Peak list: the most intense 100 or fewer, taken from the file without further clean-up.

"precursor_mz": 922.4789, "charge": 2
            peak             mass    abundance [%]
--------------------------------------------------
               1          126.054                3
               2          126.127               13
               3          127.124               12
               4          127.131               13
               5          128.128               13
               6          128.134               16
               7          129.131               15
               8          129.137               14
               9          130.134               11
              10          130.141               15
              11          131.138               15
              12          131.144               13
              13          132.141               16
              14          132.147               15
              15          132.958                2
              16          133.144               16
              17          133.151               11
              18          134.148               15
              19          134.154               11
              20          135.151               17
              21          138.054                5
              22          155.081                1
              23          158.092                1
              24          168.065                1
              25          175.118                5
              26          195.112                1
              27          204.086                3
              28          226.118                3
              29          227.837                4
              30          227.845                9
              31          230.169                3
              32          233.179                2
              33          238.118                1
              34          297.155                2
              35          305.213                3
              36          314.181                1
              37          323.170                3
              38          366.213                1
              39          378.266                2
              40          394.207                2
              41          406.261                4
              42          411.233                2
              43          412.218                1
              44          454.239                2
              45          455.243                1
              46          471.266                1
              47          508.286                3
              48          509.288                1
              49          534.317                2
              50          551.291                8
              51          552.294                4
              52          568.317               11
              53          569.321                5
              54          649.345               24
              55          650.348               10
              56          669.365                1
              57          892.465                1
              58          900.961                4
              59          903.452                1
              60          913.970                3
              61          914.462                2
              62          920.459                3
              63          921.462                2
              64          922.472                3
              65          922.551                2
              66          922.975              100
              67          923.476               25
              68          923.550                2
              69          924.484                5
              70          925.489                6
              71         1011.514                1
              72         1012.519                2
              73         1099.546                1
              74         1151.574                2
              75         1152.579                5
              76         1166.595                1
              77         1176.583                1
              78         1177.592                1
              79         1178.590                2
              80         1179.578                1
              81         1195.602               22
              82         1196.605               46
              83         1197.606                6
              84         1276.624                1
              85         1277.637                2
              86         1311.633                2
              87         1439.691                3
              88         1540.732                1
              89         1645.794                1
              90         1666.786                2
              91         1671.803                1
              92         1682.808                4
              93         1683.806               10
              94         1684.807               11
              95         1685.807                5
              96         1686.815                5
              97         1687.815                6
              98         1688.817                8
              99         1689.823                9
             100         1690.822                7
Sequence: (tmtpro)-TQDPSSPGTTPPQAR
Match probability: 99%
Mods: a TMTpro tag on the N-terminus | Formula: C71[13C]7H127N21[15N]2O28 | Monoisotopic mass: 1842.9396 Da | Intensity explained: 53% | Bond coverage: 9 of 14 | Protein match: Chromatin assembly factor 1 subunit B (CHAF1B, Q13112) | Precursor neutral mass: 1842.943 Da | Residues the ladder does not order: P4-S5, P7-T9, P12-A14
Annotation: {"126.127": "reporter", "127.124": "reporter", "127.131": "reporter", "128.128": "reporter", "128.134": "reporter", "129.131": "reporter", "129.137": "reporter", "130.134": "reporter", "130.141": "reporter", "131.138": "reporter", "131.144": "reporter", "132.141": "reporter", "132.147": "reporter", "133.144": "reporter", "133.151": "reporter", "134.148": "reporter", "134.154": "reporter", "135.151": "reporter", "158.092": "y1-NH3", "175.118": "y1", "297.155": "PQA internal", "305.213": "intact tag", "323.170": "PPQ internal", "378.266": "a1", "394.207": "PPQA internal", "406.261": "b1", "454.239": "y4-NH3", "455.243": "y4-NH3 iso1", "471.266": "y4", "534.317": "b2", "551.291": "y5-NH3", "552.294": "y5-NH3 iso1", "568.317": "y5", "569.321": "y5 iso1", "649.345": "b3", "650.348": "b3 iso1", "669.365": "y6", "892.465": "a6", "920.459": "b6", "921.462": "b6 iso1", "922.472": "precursor++", "1011.514": "y10", "1177.592": "y12-H2O", "1195.602": "y12", "1276.624": "b10"}

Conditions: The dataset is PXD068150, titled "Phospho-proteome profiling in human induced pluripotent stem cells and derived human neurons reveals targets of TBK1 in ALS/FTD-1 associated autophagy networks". Sample organism: Homo sapiens. The sample: method: TMTpro 18-plex, Orbitrap HCD MS2. The protease used was trypsin. The experiment used HCD for fragmentation.